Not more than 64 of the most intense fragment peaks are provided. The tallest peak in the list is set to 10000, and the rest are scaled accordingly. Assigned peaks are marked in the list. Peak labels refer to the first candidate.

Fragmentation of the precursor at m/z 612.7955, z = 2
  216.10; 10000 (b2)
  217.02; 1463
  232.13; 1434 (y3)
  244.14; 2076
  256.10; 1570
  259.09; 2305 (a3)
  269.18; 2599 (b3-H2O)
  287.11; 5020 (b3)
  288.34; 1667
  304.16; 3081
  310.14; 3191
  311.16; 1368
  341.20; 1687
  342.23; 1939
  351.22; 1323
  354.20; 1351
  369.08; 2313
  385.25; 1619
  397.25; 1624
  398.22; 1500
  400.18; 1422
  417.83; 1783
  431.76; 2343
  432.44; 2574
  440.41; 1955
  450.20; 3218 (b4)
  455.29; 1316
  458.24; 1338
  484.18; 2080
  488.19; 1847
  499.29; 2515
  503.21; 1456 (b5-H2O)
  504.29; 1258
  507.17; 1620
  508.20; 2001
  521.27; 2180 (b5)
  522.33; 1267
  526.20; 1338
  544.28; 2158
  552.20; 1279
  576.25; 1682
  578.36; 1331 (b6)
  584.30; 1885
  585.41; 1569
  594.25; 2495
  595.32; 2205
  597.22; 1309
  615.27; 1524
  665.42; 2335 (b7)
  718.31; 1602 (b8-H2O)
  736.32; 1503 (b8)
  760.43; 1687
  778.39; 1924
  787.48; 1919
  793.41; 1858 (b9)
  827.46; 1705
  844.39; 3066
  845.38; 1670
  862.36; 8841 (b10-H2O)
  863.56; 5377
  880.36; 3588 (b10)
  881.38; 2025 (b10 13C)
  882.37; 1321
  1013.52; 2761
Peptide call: NTAYAGSAGSLAAA - 0.99
Modifications: none
Chemical formula: C51H81N15O20
Precursor mass error: -1.5 ppm
Intensity explained: 36%
Bonds covered: 10 of 13
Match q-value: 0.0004
Species: Arabidopsis thaliana
Neutral mass: 1223.576 Da
Termini: one end was not made by the enzyme
Order taken from the database: N1-T2

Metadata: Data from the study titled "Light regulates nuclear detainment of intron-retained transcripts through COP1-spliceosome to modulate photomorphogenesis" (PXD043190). The sample material stems from Arabidopsis thaliana. The sample: genotype: DCS6 overexpression (YFP tag); treatment: immunoprecipitation bait DCS6 (YFP tag). The enzyme used for digestion was trypsin. The measurements used Orbitrap Fusion as the mass spectrometer and HCD for fragmentation. Fragment tolerance: 0.5 m/z.